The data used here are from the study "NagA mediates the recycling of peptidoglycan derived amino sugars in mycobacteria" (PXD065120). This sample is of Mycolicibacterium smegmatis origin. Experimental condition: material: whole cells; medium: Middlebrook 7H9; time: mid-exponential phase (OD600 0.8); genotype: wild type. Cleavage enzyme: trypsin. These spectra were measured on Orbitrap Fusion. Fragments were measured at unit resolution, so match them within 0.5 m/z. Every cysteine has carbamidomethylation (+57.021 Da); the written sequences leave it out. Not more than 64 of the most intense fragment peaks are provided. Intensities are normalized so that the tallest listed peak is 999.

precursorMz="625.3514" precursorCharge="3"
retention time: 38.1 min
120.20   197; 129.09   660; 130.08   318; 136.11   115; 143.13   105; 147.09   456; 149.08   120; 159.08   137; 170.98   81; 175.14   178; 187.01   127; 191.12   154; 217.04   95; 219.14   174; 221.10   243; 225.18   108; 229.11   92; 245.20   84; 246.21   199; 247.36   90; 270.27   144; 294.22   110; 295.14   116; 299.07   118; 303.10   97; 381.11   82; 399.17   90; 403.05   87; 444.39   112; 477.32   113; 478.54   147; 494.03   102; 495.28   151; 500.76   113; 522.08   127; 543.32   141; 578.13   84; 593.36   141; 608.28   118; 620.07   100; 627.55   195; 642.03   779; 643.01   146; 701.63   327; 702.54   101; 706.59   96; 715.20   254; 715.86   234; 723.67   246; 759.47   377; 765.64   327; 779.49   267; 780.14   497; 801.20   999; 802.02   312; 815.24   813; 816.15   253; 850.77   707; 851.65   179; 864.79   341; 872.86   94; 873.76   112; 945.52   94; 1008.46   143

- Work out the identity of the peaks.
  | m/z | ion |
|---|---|
| 120.20 | imm F |
| 129.09 | y1-H2O |
| 147.09 | y1 |
| 229.11 | y2-NH3 |
| 246.21 | y2 |
| 270.27 | b2 |
| 399.17 | b3 |
| 444.39 | b7 2+ |
| 578.13 | b10 2+ |
| 642.03 | b11 2+ |
| 706.59 | b12-H2O 2+ |
| 715.86 | b12 2+ |
| 759.47 | y7-H2O |
| 779.49 | b13 2+ |
| 815.24 | b14 2+ |
| 864.79 | b15 2+ |

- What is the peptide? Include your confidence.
  IREQFGRPIGQFQAVK
Probability: 0.99

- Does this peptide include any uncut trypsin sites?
  1, C-terminal to R2.

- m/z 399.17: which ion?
  The peak at m/z 399.17 is b3: the first 3 residues (IRE), charge 1+.

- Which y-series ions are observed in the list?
  y1 and y2.

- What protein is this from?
  Acyl-CoA dehydrogenase FadE6 (fadE6, I7FDS5), residues 243 to 258.